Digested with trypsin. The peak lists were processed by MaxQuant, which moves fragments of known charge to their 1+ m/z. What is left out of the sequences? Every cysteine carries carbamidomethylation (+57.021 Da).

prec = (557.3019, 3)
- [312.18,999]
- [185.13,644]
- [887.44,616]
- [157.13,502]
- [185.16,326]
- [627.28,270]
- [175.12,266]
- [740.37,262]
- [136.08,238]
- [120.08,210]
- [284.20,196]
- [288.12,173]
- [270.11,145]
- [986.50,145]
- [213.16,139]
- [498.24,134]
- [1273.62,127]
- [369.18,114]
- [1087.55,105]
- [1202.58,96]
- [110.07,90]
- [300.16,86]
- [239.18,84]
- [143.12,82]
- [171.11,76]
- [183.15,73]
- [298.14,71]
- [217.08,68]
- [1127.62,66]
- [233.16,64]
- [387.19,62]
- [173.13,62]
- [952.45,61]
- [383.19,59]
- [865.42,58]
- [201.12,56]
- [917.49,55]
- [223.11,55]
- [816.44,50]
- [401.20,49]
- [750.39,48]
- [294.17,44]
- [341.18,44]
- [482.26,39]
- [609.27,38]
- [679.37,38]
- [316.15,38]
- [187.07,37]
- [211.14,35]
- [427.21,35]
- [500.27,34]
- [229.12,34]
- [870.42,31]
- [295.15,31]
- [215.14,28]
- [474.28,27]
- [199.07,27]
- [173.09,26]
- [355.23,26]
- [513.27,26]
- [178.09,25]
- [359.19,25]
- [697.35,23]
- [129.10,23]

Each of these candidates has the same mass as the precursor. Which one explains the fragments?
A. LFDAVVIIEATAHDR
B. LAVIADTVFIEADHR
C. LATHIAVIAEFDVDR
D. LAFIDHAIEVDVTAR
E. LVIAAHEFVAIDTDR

Candidate B: LAVIADTVFIEADHR. Per candidate, the matched b and y ions number 4 for A, 13 for B, 2 for C, 2 for D and 4 for E.

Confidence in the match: 99%
Identified fragments: y2 = 312.18; b2 = 185.13; y7 = 887.44; a2 = 157.13; VI-CO internal = 185.16; y5 = 627.28; y1 = 175.12; y6 = 740.37; imm F = 120.08; b3 = 284.20; ADT internal = 288.12; ADT-H2O internal = 270.11; y8 = 986.50; VI internal = 213.16; y4 = 498.24; y11 = 1273.62; y9 = 1087.55; y10 = 1202.58; imm H = 110.07; IAD internal = 300.16; AV-CO internal = 143.12; AV internal = 171.11; DTV-H2O internal = 298.14; DT internal = 217.08; ADTV internal = 387.19; TV-CO internal = 173.13; TV internal = 201.12; IADT internal = 401.20; y2-H2O = 294.17; y5-H2O = 609.27; DTV internal = 316.15; AD internal = 187.07; y3 = 427.21; y7-NH3 = 870.42; y2-NH3 = 295.15; DT-H2O internal = 199.07; AVIA internal = 355.23